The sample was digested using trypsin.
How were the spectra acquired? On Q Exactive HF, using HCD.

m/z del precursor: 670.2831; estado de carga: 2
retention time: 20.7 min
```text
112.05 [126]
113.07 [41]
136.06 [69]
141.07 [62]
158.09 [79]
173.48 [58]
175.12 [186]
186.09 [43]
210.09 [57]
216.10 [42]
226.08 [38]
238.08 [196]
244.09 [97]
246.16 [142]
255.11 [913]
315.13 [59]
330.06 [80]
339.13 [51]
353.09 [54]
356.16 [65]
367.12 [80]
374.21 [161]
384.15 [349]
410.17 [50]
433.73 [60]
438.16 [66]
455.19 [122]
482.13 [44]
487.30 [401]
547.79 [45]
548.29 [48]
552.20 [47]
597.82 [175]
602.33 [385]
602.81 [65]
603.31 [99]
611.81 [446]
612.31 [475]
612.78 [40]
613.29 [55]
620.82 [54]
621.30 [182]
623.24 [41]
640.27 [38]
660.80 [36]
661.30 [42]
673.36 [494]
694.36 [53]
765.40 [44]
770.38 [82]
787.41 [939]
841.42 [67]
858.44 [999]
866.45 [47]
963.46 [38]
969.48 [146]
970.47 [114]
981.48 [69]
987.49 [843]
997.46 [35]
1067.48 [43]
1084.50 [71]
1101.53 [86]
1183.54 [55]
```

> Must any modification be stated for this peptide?
The answer is yes: phosphorylation on S1.

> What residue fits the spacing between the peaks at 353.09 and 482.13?
Between the peaks lies a gap of 129.04, matching glutamate (E), for which the residue mass is 129.04.

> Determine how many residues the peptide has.
12 residues long.

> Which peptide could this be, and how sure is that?
#1 S[+79.9663]ANEANADLQAR (confident, 99%)

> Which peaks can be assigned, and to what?
141.07 (b_2-H3PO4); 158.09 (y_1-NH3); 175.12 (y_1); 186.09 (internal-AN); 216.10 (internal-NE-CO); 226.08 (internal-NE-H2O); 244.09 (internal-NE); 246.16 (y_2); 255.11 (b_3-H3PO4); 315.13 (internal-ANE); 353.09 (b_3); 374.21 (y_3); 384.15 (b_4-H3PO4); 455.19 (b_5-H3PO4); 482.13 (b_4); 487.30 (y_4); 602.33 (y_5); 621.30 (p-H3PO4 2+); 640.27 (b_7-H3PO4); 673.36 (y_6); 770.38 (y_7-NH3); 787.41 (y_7); 841.42 (y_8-NH3); 858.44 (y_8); 969.48 (y_9-H2O); 970.47 (y_9-NH3); 987.49 (y_9); 1067.48 (b_11-H3PO4); 1084.50 (y_10-NH3); 1101.53 (y_10)

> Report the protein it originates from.
3-phosphoshikimate 1-carboxyvinyltransferase (aroA, T0CUL3), residues 2 to 13.